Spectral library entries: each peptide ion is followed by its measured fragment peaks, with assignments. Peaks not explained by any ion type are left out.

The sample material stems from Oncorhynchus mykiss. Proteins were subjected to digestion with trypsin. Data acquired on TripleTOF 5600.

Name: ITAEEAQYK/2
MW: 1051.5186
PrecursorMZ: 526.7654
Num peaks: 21
201.0861 3 AE internal
215.1406 11 b2
259.0903 2 EE internal
268.1650 6 b3-H2O
302.1345 2 TAE internal
310.1777 7 y2
329.1452 4 EAQ internal
330.1289 6 AEE internal
415.2190 2 b4
420.2236 2 y3-H2O
421.2141 5 y3-NH3
431.1766 2 TAEE internal
438.2333 5 y3
509.2752 8 y4
620.3026 3 y5-H2O
638.3152 18 y5
749.3475 3 y6-H2O
767.3552 23 y6
838.3925 100 y7
921.4446 4 y8-H2O
939.4452 58 y8
Certainty: very high

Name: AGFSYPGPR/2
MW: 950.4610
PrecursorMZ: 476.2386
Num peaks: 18
217.0977 2 FS-H2O internal
235.1079 7 FS internal
255.1478 3 y2-NH3
274.1175 3 GFS-H2O internal
292.1273 3 GFS internal
312.1652 4 y3-NH3
329.1901 5 y3
345.1557 6 b4-H2O
409.2218 9 y4-NH3
426.2452 100 y4
467.2310 5 precursor-H2O(2+)
498.2332 7 a5
508.2185 5 b5-H2O
526.2252 3 b5
589.3047 29 y5
676.3423 74 y6
823.4106 14 y7
880.4374 14 y8
Certainty: very high